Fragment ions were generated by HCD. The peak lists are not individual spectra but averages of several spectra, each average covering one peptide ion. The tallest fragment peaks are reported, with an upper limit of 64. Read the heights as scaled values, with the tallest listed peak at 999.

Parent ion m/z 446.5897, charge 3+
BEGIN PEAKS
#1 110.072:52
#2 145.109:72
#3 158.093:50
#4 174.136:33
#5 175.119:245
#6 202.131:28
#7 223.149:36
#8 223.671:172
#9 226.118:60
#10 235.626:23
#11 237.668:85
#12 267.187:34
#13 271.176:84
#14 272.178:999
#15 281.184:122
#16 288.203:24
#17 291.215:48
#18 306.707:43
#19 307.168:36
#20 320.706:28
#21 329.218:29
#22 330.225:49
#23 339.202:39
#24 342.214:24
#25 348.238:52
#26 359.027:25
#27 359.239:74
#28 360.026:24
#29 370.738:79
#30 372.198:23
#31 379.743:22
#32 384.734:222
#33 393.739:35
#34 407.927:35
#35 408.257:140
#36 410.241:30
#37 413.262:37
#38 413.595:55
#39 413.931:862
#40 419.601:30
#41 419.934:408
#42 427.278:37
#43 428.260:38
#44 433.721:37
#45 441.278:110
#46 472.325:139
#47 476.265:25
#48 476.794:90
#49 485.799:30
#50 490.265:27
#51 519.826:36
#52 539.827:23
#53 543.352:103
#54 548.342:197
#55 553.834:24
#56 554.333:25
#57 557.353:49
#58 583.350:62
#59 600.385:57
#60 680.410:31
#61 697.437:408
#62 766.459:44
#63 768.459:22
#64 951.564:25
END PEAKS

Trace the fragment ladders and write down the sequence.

The precursor's neutral mass is 1336.747 Da, given m/z 446.5897 and charge 3+.

Series: y; read from: C-terminus; start: water plus a proton (19.018):
y1 175.119: +156.101 = R
y2 288.203: +113.084 = L/I
y3 359.239: +71.036 = A
y4 472.325: +113.086 = L/I
y5 600.385: +128.060 = Q
y6 697.437: +97.052 = P
Gap from the last y ion to MH+: 640.32 = unidentified residues

Sequence with mass gaps: <gap 640.32>PQLALR. Mass does not tell L from I, so L stands for either.

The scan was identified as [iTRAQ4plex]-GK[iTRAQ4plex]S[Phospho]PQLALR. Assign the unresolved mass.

640.32: [iTRAQ4plex]-GK[iTRAQ4plex]S[Phospho], 640.319 by calculation
The peptide's calculated mass is 1336.747 Da.

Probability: 99%
Marked peaks: 175.12 (y1 +R), 288.20 (y2 +L), 359.24 (y3 +A), 472.33 (y4 +L), 600.39 (y5 +Q), 697.44 (y6 +P), 202.13 (b1 +[iTRAQ4plex]-G), 237.67 (b2²⁺ +K[iTRAQ4plex]), 433.72 (b5²⁺ +S[Phospho]PQ), 490.27 (b6²⁺ +L), 158.09 (y1-NH3), 271.18 (y2-NH3), 342.21 (y3-NH3), 680.41 (y6-NH3), 766.46 (y7-H3PO4), 519.83 (y8-H3PO4²⁺), 543.35 (b3-H3PO4), 272.18 (b3-H3PO4²⁺), 320.71 (b4-H3PO4²⁺), 768.46 (b5-H3PO4), 384.73 (b5-H3PO4²⁺), 441.28 (b6-H3PO4²⁺), 476.79 (b7-H3PO4²⁺), 174.14 (a1), 413.93 (precursor-H3PO4³⁺), 226.12 (internal PQ), 339.20 (internal PQL), 410.24 (internal PQLA), 145.11 (cleaved tag)